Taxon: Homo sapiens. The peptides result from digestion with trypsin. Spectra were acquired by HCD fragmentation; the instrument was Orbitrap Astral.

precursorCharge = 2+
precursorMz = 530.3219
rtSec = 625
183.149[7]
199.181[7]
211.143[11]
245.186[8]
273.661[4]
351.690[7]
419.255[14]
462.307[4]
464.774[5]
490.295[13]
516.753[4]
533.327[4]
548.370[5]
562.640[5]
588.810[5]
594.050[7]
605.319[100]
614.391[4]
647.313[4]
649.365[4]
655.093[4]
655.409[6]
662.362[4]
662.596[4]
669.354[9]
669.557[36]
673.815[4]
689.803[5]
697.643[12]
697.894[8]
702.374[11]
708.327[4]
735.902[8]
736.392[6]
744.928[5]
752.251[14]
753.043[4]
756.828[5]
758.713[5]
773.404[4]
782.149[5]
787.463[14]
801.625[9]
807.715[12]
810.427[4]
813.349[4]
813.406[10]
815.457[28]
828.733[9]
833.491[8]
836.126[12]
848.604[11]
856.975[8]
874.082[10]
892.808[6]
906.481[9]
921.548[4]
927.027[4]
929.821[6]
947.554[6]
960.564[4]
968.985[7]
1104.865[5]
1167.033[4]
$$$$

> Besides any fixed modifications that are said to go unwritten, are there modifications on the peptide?
Yes. What should be reported: a TMTpro tag on the N-terminus.

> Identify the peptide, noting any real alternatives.
[+304.2071]-NADPILI - 90%

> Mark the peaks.
245.186 (y(2)), 419.255 (b(1)), 490.295 (b(2)), 605.319 (b(3)), 702.374 (b(4)), 787.463 (a(5)), 815.457 (b(5))

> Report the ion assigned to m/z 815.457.
Ion: b(5). m/z: 815.457. Corresponds to the first 5 residues (NADPI), charge 1+.

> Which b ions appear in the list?
b1, b2, b3, b4 and b5.

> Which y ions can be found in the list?
y2.

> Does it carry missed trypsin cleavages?
The peptide contains none.